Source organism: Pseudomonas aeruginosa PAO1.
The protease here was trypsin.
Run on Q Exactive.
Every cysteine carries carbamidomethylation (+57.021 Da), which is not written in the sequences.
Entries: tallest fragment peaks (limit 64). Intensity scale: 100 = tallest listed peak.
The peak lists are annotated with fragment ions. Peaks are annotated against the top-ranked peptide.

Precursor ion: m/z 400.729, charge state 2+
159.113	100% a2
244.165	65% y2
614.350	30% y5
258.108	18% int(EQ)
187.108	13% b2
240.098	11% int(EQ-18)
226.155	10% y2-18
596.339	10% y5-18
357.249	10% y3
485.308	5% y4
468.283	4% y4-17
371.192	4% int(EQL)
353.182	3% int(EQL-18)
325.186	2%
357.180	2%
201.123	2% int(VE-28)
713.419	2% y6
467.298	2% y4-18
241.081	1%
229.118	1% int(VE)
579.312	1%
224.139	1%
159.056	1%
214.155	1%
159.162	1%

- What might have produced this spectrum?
  SVEQLPK
Certainty: high, 99%
Competing matches: none found

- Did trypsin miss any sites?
  None.

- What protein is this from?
  Small ribosomal subunit protein uS8 (rpsH, Q9HWE9), residues 88 to 94.